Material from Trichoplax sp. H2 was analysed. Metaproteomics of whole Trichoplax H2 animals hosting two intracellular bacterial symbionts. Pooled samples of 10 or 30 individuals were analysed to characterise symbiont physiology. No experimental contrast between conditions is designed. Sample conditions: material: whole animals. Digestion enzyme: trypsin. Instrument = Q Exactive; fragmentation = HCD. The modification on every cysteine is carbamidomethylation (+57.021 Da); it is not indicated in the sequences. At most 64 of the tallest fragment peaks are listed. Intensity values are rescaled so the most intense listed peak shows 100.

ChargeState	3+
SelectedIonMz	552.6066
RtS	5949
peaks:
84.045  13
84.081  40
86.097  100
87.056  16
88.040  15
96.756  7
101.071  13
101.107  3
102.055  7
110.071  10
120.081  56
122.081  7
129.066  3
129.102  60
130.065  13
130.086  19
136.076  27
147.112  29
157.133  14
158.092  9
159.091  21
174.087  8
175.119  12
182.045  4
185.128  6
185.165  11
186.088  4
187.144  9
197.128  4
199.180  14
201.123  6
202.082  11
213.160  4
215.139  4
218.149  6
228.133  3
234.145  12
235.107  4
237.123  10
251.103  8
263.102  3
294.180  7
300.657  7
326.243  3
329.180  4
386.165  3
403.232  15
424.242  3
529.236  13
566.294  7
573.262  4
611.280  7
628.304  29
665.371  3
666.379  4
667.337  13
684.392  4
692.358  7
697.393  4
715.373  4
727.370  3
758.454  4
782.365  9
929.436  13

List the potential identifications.
NKDGNVVFDTYGQAK 0.99

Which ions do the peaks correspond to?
{"Imm-Q-17": 84.05, "Imm-K-17": 84.08, "a1": 87.06, "Imm-D": 88.04, "Imm-Q": 101.07, "Imm-K": 101.11, "Imm-F": 120.08, "y1-18": 129.10, "y1-17": 130.09, "Imm-Y": 136.08, "y1": 147.11, "y2-17": 201.12, "y2": 218.15, "y3-17": 329.18, "int DGNV": 386.17, "y4": 403.23, "b5": 529.24, "y5": 566.29, "b6-17": 611.28, "b6": 628.30, "y6": 667.34, "b7": 727.37, "y7": 782.37, "y8": 929.44}

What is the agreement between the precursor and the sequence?
+1.7 ppm, based on a calculated m/z of 552.6056.